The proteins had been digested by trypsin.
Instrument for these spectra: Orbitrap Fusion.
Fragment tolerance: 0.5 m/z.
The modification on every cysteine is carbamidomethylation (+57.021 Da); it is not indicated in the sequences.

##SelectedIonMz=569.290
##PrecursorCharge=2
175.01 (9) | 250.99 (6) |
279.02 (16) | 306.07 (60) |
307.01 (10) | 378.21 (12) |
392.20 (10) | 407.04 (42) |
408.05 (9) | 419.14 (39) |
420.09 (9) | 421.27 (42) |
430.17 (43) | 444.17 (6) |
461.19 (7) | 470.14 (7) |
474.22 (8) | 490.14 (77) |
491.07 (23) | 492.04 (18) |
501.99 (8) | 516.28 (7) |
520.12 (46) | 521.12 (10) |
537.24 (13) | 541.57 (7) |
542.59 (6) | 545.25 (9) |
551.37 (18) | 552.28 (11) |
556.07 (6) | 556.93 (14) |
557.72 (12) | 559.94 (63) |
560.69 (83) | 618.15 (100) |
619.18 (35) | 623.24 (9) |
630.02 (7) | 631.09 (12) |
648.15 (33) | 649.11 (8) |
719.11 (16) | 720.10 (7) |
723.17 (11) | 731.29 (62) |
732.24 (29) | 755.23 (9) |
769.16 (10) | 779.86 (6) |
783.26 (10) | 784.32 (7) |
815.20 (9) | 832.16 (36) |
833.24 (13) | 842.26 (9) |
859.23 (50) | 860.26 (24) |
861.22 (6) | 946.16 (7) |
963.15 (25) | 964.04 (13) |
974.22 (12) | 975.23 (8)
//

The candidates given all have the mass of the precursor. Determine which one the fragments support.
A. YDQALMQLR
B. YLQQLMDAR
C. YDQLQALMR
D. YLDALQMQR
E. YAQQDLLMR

Choice C, YDQLQALMR. Matched b and y ion counts: 8 for A, 5 for B, 16 for C, 5 for D and 8 for E.

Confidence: 99%
Fragment matches: 175.01 = y1 +R; 306.07 = y2 +M; 419.14 = y3 +L; 490.14 = y4 +A; 618.15 = y5 +Q; 731.29 = y6 +L; 859.23 = y7 +Q; 430.17 = y7^2; 279.02 = b2 +YD; 407.04 = b3 +Q; 520.12 = b4 +L; 648.15 = b5 +Q; 719.11 = b6 +A; 832.16 = b7 +L; 501.99 = b4-H2O; 630.02 = b5-H2O; 631.09 = b5-NH3; 815.20 = b7-NH3; 946.16 = b8-NH3; 250.99 = a2; 560.69 = prec-H2O^2; 408.05 = b3 13C; 420.09 = y3 13C; 491.07 = y4 13C; 521.12 = b4 13C; 619.18 = y5 13C; 649.11 = b5 13C; 720.10 = b6 13C; 732.24 = y6 13C; 833.24 = b7 13C; 860.26 = y7 13C